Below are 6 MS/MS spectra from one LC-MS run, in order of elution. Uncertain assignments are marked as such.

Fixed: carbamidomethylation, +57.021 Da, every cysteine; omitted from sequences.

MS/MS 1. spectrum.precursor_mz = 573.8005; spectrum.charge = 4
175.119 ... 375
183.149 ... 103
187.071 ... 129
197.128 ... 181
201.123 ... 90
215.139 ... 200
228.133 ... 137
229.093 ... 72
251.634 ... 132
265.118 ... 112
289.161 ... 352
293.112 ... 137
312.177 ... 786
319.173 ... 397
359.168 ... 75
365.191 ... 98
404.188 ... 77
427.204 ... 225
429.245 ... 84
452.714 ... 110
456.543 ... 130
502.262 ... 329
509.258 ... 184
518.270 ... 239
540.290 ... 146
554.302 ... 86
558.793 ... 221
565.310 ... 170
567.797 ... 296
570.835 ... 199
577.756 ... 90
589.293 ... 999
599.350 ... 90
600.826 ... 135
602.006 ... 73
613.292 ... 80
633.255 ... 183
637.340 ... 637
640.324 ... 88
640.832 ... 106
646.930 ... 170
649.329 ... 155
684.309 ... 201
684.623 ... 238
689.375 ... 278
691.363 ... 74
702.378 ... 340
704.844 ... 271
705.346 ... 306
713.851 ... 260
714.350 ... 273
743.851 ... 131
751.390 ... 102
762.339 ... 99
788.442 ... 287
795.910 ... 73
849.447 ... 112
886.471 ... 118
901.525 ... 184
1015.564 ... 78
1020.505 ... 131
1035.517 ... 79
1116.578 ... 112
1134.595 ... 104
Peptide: VAGHPNIVINNAAGNFISPTER with an M+1 precursor - low; else VAGHPNIVINNAAGN(+0.98)FISPTER - very low; else VAGHPNIVINN(+0.98)AAGNFISPTER - very low
Ion assignments for the first candidate:
| m/z | ion |
|---|---|
| 589.293 | y5 |
| 175.119 | y1 |
| 702.378 | y6 |
| 502.262 | y4 |
| 788.442 | b8 |
| 689.375 | b7 |
| 901.525 | b9 |
| 565.310 | b11^2 |
| 228.133 | b3 |
| 600.826 | b12^2 |
| 251.634 | y4^2 |
| 1020.505 | y9 |
| 886.471 | b18-H2O^2 |
| 849.447 | y7 |
| 365.191 | b4 |
| 1015.564 | b10 |

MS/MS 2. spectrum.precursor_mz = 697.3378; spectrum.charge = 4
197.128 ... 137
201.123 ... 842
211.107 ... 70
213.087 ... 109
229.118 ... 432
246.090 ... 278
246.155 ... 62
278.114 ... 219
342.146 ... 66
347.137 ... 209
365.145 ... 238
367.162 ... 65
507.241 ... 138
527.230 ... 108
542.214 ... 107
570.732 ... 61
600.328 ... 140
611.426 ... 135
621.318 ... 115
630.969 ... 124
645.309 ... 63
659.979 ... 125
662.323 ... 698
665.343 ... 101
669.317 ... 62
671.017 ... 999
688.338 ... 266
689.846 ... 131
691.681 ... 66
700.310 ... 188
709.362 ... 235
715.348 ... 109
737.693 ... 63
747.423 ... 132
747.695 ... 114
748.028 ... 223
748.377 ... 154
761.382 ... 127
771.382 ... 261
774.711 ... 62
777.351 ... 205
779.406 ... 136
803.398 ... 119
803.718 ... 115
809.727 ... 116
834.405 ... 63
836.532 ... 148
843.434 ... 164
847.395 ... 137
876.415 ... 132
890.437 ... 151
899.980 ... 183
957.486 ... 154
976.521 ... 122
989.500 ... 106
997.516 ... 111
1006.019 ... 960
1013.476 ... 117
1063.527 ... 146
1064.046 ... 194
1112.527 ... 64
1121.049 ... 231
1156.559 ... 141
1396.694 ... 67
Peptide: EVMNADDPDLQRPDEEAIKEITEK with an M+1 precursor - high
Ion assignments:
| m/z | ion |
|---|---|
| 671.017 | y17^3 |
| 1006.019 | y17^2 |
| 201.123 | a2 |
| 229.118 | b2 |
| 246.090 | internal MN |
| 771.382 | y20^3 |
| 709.362 | y18^3 |
| 1121.049 | y19^2 |
| 748.028 | y19^3 iso1 |
| 899.980 | y15^2 |
| 843.434 | y14^2 |
| 957.486 | y16^2 |
| 1063.527 | y18^2 |
| 1156.559 | y20^2 |
| 600.328 | y15^3 |
| 779.406 | y13^2 |
| 747.423 | y6 |
| 803.718 | b21^3 |
| 747.695 | y19^3 |
| 997.516 | y17-NH3^2 |
| 213.087 | internal DP |
| 527.230 | b5-H2O |
| 211.107 | b2-H2O |
| 342.146 | b3-H2O |
| 1112.527 | y19-NH3^2 |

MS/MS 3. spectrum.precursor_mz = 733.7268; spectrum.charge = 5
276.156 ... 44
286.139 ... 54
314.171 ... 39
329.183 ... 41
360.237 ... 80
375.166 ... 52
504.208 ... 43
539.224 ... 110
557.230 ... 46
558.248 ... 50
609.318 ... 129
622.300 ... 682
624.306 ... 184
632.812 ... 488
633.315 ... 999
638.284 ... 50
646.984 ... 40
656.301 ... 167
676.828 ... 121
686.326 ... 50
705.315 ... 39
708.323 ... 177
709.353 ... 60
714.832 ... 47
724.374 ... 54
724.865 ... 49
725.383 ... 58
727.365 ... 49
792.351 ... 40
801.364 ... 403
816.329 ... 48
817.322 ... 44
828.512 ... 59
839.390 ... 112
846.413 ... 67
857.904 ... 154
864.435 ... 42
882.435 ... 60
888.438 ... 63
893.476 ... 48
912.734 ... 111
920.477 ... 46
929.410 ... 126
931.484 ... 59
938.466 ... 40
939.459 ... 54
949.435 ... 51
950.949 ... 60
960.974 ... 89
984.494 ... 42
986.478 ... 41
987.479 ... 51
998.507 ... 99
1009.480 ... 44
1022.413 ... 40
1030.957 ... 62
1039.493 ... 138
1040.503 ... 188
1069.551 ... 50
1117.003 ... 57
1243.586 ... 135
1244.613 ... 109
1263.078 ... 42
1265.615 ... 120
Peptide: EQGGQGVCLPNYEATCWLWGDPHYHSFDGRK - very high
Ion assignments:
| m/z | ion |
|---|---|
| 622.300 | y10^2 |
| 801.364 | y13^2 |
| 708.323 | y12^2 |
| 656.301 | b7 |
| 857.904 | y14^2 |
| 1243.586 | y10 |
| 929.410 | b9 |
| 912.734 | y22^3 |
| 539.224 | b6-H2O |
| 360.237 | y3 |
| 846.413 | y7 |
| 1030.957 | y16^2 |
| 950.949 | y15^2 |
| 709.353 | y6 |
| 1117.003 | y18^2 |
| 375.166 | internal PNY |
| 638.284 | b7-H2O |
| 816.329 | b8 |
| 557.230 | b6 |
| 1009.480 | y8 |
| 504.208 | internal PNYE |
| 792.351 | y13-H2O^2 |

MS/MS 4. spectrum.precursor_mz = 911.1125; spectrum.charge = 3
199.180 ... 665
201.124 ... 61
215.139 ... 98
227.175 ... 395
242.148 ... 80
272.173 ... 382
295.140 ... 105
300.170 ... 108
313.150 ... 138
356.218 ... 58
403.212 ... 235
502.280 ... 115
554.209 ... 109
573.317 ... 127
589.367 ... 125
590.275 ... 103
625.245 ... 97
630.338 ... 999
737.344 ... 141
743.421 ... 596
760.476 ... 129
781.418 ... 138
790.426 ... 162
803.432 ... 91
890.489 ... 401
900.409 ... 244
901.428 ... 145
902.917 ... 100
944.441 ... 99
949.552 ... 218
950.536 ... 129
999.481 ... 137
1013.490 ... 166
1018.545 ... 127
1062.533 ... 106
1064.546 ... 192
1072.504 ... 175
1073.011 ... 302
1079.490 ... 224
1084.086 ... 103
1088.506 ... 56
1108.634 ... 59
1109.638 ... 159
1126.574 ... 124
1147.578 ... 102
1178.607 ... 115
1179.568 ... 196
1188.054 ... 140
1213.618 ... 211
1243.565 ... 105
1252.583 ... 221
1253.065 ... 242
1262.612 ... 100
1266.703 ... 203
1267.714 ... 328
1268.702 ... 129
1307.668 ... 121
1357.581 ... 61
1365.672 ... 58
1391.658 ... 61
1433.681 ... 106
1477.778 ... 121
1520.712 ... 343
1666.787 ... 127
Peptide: LLESLQENHFQEDEQFLGAVMPR with an M+1 precursor - high
Ion assignments:
| m/z | ion |
|---|---|
| 630.338 | y6 |
| 199.180 | a2 |
| 743.421 | y7 |
| 890.489 | y8 |
| 227.175 | b2 |
| 272.173 | y2 |
| 403.212 | y3 |
| 1252.583 | y21^2 |
| 1064.546 | b9 |
| 1188.054 | y20^2 |
| 573.317 | y5 |
| 1666.787 | y14 |
| 1018.545 | y9 |
| 502.280 | y4 |
| 1243.565 | y21-H2O^2 |
| 1262.612 | y11 |
| 242.148 | internal LQ |
| 1391.658 | y12 |
| 201.124 | internal SL |
| 356.218 | b3 |

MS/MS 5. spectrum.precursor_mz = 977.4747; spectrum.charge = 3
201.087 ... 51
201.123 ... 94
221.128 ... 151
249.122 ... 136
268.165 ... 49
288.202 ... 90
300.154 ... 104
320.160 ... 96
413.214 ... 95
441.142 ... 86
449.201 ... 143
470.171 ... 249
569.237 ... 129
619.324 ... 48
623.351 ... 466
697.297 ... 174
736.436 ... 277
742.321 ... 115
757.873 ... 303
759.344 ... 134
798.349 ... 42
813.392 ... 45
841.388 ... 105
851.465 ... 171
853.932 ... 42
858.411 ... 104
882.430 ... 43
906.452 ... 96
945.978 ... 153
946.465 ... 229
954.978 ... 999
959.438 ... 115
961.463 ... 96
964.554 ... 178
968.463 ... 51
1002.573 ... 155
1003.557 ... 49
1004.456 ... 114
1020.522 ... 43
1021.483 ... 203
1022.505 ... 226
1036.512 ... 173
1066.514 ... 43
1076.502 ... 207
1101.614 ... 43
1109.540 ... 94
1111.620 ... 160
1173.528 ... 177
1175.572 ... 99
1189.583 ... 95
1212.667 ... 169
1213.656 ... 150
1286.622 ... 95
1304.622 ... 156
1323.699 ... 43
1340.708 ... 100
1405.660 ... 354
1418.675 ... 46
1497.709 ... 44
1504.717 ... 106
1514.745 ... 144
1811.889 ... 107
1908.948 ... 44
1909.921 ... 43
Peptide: VGNCTNIVYPPCDVQTFLDIPLHEK with an M+1 precursor - high
Ion assignments:
| m/z | ion |
|---|---|
| 954.978 | y16^2 |
| 623.351 | y5 |
| 736.436 | y6 |
| 470.171 | internal PPCD |
| 946.465 | y16-NH3^2 |
| 1021.483 | b9 |
| 964.554 | y8 |
| 697.297 | internal PPCDVQ |
| 1036.512 | y17^2 |
| 851.465 | y7 |
| 1212.667 | y10 |
| 1111.620 | y9 |
| 945.978 | y16-H2O^2 |
| 221.128 | internal TF-CO |
| 249.122 | internal TF |
| 759.344 | b7 |
| 569.237 | internal PPCDV |
| 742.321 | b7-NH3 |
| 1004.456 | b9-NH3 |
| 1811.889 | y15 |
| 841.388 | b8-NH3 |
| 858.411 | b8 |
| 1340.708 | y11 |
| 906.452 | y15^2 |
| 413.214 | y3 |
| 1908.948 | y16 |
| 1323.699 | y11-NH3 |

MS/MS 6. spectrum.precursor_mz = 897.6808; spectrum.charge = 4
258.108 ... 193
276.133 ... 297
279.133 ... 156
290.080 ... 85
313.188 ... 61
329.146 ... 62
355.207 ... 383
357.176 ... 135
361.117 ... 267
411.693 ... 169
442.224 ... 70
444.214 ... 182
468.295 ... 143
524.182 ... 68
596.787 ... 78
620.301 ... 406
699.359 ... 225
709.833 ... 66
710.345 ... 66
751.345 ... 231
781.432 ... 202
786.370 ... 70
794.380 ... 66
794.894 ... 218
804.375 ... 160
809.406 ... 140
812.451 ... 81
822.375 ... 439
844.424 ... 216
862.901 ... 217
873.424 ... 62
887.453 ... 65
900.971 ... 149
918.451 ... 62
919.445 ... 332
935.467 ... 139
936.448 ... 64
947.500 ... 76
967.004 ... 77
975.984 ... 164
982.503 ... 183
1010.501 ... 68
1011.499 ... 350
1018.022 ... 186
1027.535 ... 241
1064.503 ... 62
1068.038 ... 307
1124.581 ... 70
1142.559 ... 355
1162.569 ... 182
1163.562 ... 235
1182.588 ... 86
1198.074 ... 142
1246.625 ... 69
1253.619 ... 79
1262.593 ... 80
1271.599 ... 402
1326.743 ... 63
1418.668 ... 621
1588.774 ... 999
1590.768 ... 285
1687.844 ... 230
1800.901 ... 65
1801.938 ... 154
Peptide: FQSSAVMALQEACEAYLVGLFEDTNLCAIHAK with an M+1 precursor - high
Ion assignments:
| m/z | ion |
|---|---|
| 1588.774 | y14 |
| 1418.668 | y12 |
| 822.375 | b8 |
| 620.301 | b6 |
| 1271.599 | y11 |
| 355.207 | y3 |
| 1142.559 | y10 |
| 1011.499 | y9-NH3 iso1 |
| 276.133 | b2 |
| 361.117 | internal EAC |
| 1027.535 | y9 |
| 751.345 | b7 |
| 1687.844 | y15 |
| 699.359 | y6 |
| 794.894 | y14^2 |
| 844.424 | y15^2 |
| 258.108 | internal QE |
| 1018.022 | y18^2 |
| 982.503 | y17^2 |
| 1162.569 | y20^2 |
| 804.375 | b8-H2O |
| 900.971 | y16^2 |
| 468.295 | y4 |
| 1198.074 | y21^2 |
| 935.467 | b9 |
| 290.080 | internal CE |
| 812.451 | y7 |
| 1262.593 | y22^2 |
| 786.370 | y14-NH3^2 |
| 524.182 | internal CEAY |
| 1010.501 | y9-NH3 |
| 794.380 | a8 |
| 709.833 | y12^2 |
| 1800.901 | y16 |
| 329.146 | internal QEA |
| 918.451 | b9-NH3 |
| 313.188 | internal ALQ |

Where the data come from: Material from Homo sapiens was analysed. Digestion enzyme: trypsin. Fragmentation type: HCD.